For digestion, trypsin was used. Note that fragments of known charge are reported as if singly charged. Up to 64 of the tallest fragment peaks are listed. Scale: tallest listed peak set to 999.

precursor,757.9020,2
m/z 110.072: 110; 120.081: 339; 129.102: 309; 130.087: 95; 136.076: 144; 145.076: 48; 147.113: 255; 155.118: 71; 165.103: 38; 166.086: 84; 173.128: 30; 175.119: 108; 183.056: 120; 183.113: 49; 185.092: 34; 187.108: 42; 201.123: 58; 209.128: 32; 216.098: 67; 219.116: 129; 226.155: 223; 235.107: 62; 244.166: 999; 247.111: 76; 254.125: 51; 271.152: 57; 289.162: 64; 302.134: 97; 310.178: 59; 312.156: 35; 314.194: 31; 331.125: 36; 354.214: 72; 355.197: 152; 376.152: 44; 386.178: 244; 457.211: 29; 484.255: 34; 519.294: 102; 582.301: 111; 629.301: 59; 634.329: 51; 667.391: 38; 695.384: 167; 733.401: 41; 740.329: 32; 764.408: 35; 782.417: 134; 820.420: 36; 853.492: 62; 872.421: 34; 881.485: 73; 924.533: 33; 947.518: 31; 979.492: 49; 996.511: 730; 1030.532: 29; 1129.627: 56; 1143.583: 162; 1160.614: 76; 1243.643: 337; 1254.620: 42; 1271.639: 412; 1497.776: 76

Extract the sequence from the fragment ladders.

The precursor appears at m/z 757.9020 with charge 2+; its neutral mass is 1513.789 Da.

y series read C-terminus first; origin at water plus a proton (19.018):
y1 147.113: +128.095 = K
y2 244.166: +97.053 = P
y4 519.294: +275.128 = maybe F + Q, or K + M(+15.99); order not shown
y(n) 820.420: +301.126 = maybe D + W; order not shown
y(n) 1129.627: +309.207 = a stretch that the mass alone does not identify
MH+ exceeds the last y ion by 385.17, corresponding to a stretch that the mass alone does not identify

b ladder, read from the N-terminal end, beginning with a proton (1.007):
b2 271.152: +270.145 = maybe N + R; order not shown
b3 386.178: +115.026 = D
b5 582.301: +196.123 = maybe P + V; order not shown
b6 695.384: +113.083 = L/I
b7 782.417: +87.033 = S
b8 881.485: +99.068 = V
b9 996.511: +115.026 = D
b10 1143.583: +147.072 = F
b11 1271.639: +128.056 = Q
From: last b ion; to: whole peptide (MH+ - H2O); difference: 225.15 = maybe K + P; order not shown

So far the sequence reads [gap 270.145]D[gap 196.123]LSVDFQPK, with masses in place of the unread parts. Any L could be I.

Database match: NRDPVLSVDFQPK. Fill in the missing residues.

270.145 Da is NR, whose residues add up to 270.144.
196.123 Da is PV, whose residues add up to 196.121.
Peptide mass: 1513.789 Da (calculated).

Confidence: 0.99
Peak assignments: 120.081 is immonium F; 129.102 is y_1-H2O; 130.087 is y_1-NH3; 147.113 is y_1; 173.128 is internal LS-CO; 183.113 is internal LS-H2O; 187.108 is internal SV; 201.123 is internal LS; 226.155 is y_2-H2O; 244.166 is y_2; 254.125 is b_2-NH3; 271.152 is b_2; 302.134 is internal SVD; 312.156 is internal DPV; 354.214 is y_3-H2O; 355.197 is y_3-NH3; 386.178 is b_3; 519.294 is y_4; 582.301 is b_5; 667.391 is a_6; 695.384 is b_6; 764.408 is b_7-H2O; 782.417 is b_7; 820.420 is y_7; 853.492 is a_8; 881.485 is b_8; 979.492 is b_9-NH3; 996.511 is b_9; 1129.627 is y_10; 1143.583 is b_10; 1243.643 is a_11; 1254.620 is b_11-NH3; 1271.639 is b_11